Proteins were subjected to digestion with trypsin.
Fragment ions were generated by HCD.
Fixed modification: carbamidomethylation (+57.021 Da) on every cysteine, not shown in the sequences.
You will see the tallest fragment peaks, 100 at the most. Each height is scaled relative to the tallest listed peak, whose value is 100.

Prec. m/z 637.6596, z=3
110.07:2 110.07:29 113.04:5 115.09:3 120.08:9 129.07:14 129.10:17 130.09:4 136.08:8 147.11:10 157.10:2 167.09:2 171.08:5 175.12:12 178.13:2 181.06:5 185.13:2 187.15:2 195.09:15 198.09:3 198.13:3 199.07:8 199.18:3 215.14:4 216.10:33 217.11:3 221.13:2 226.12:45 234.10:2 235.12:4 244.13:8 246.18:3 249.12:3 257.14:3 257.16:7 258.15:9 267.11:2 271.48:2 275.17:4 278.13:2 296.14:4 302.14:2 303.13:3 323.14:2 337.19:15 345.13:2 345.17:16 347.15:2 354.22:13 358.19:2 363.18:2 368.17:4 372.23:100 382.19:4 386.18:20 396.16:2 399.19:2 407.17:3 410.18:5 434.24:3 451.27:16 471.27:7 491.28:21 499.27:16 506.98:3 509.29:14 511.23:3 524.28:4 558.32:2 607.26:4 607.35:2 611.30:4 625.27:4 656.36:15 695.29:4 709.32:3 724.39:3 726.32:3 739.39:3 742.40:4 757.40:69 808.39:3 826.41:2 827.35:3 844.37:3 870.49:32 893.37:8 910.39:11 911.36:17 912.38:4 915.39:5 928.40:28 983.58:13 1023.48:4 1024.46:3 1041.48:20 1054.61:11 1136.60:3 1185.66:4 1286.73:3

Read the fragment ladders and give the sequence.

The 3+ precursor ion, m/z 637.6596, has neutral mass 1909.957 Da.

Start at 19.018 (water plus a proton) and follow the y series from the C-terminus:
y1 147.11: +128.09 = K
y2 275.17: +128.06 = Q
y3 372.23: +97.06 = P
y4 509.29: +137.06 = H
y5 656.36: +147.07 = F
y6 757.40: +101.04 = T
y7 870.49: +113.09 = L/I
y8 983.58: +113.09 = L/I
y9 1054.61: +71.03 = A
y10 1185.66: +131.05 = M
What remains between the final y ion and the whole peptide (MH+)? 725.30 = an unassigned stretch

From a start of one proton (1.007), the b ions read from the N-terminal end:
b2 216.10: +215.09 = a gap that may be N + T, or Q + S (this step gives no order)
b3 303.13: +87.03 = S
b(n) 625.27: +322.14 = an unassigned stretch
b(n) 726.32: +101.05 = T
b(n) 928.40: +202.08 = a gap that may be A + M, or T + T (this step gives no order)
b(n) 1041.48: +113.08 = L/I

Partial sequence: (215.09 Da)S(322.14 Da)TMALLTFHPQK. I and L are not distinguished.

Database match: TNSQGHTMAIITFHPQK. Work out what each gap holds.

215.09 = TN (calculated 215.091)
322.14 = QGH (calculated 322.139)
Total: 1909.947 Da calculated, 1909.957 Da from the precursor.

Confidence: 99%
Fragment matches: 110.07 -> immonium H | 120.08 -> immonium F | 129.10 -> y1-H2O+ | 130.09 -> y1-NH3+ | 147.11 -> y1+ | 167.09 -> int GH-CO | 185.13 -> int AI | 187.15 -> int IT-CO | 195.09 -> int GH | 198.09 -> b2-H2O+ | 198.13 -> int PQ-CO | 199.07 -> b2-NH3+ | 215.14 -> int IT | 216.10 -> b2+ | 221.13 -> int TF-CO | 226.12 -> int PQ | 235.12 -> int HP | 249.12 -> int TF | 257.16 -> y2-H2O+ | 258.15 -> y2-NH3+ | 275.17 -> y2+ | 278.13 -> int GHT-H2O | 296.14 -> int GHT | 303.13 -> b3+ | 354.22 -> y3-H2O+ | 363.18 -> int HPQ | 368.17 -> int TFH-H2O | 372.23 -> y3+ | 386.18 -> int TFH | 410.18 -> int SQGH | 491.28 -> y4-H2O+ | 499.27 -> int ITFH | 509.29 -> y4+ | 607.26 -> b6-H2O+ | 625.27 -> b6+ | 656.36 -> y5+ | 726.32 -> b7+ | 739.39 -> y6-H2O+ | 757.40 -> y6+ | 870.49 -> y7+ | 910.39 -> b9-H2O+ | 911.36 -> b9-NH3+ | 928.40 -> b9+ | 983.58 -> y8+ | 1023.48 -> b10-H2O+ | 1024.46 -> b10-NH3+ | 1041.48 -> b10+ | 1054.61 -> y9+ | 1185.66 -> y10+